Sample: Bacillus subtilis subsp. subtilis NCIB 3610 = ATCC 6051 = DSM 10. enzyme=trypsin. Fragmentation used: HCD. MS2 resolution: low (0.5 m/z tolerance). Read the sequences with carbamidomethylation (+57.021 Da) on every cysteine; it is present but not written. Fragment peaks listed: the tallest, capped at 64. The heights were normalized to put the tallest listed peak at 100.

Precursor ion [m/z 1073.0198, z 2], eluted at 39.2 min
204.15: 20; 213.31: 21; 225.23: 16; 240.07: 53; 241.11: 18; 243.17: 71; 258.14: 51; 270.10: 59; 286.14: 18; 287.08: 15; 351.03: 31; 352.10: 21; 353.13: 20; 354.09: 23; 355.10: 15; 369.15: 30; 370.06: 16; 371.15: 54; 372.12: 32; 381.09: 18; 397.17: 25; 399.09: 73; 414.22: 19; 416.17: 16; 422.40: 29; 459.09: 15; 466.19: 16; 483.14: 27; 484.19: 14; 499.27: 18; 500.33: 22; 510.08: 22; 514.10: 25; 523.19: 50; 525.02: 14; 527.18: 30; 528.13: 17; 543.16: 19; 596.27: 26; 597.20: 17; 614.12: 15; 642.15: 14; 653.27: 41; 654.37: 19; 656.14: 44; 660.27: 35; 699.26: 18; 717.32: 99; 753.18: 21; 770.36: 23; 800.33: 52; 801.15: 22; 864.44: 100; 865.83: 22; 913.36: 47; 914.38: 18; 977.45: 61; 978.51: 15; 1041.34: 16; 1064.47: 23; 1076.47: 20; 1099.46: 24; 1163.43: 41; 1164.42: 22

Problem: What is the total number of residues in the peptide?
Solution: Residues: 20.

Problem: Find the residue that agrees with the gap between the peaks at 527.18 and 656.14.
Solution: With a residue mass of 129.04, glutamate (E) matches the gap of 128.96.

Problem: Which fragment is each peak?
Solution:
- y2, 204.15
- y3, 351.03
- y5, 523.19
- y6, 660.27
- y7, 717.32
- y8, 864.44
- y9, 977.45
- y10, 1076.47
- y11, 1163.43
- b3, 270.10
- b4, 399.09
- b5, 527.18
- b6, 656.14
- b7, 770.36
- y6-H2O, 642.15
- y7-H2O, 699.26
- b4-H2O, 381.09
- b5-NH3, 510.08
- b7-NH3, 753.18
- a4, 371.15
- a5, 499.27
- y9 isotope, 978.51
- y11 isotope, 1164.42

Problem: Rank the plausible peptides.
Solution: GVIEQENPDSVIFGHTAM(ox)GK (prob. 0.99)